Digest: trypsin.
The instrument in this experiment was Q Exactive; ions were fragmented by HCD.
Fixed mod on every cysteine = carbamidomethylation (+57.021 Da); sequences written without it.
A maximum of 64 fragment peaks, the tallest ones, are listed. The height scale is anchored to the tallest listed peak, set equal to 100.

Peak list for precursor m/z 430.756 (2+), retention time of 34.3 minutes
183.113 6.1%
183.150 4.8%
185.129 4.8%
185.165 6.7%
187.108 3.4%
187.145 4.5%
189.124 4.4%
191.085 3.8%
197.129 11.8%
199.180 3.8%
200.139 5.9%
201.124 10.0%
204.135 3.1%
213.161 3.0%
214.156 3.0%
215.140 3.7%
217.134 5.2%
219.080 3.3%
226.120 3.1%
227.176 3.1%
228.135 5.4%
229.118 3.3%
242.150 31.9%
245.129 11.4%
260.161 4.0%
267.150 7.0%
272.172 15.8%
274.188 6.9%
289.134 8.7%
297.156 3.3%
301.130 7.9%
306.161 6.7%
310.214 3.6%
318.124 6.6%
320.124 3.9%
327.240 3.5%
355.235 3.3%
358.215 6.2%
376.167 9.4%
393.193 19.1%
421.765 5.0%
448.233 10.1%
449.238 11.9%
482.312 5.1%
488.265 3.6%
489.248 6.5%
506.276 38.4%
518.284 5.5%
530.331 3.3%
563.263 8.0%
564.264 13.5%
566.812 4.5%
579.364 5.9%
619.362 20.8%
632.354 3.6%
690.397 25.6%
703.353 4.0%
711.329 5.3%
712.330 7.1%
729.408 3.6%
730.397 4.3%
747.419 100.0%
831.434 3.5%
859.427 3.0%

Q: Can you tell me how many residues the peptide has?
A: 8 residues.

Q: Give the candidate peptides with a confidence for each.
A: {"IGALLSMR": 0.99}

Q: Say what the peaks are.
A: y7 (747.419); y4 (506.276); b3 (242.150); y6 (690.397); y5 (619.362); y3 (393.193); y4-NH3++ (245.129); int. LS (201.124); y3-NH3 (376.167); y2-NH3 (289.134); y2 (306.161); y4-NH3 (489.248); int. LS-H2O (183.113); int. AL (185.129); y7-NH3 (730.397); int. LL-CO (199.180); int. SM-CO (191.085); y4-H2O (488.265); y7-H2O (729.408); a4 (327.240); int. SM (219.080); b4 (355.235); int. LL (227.176); a3 (214.156)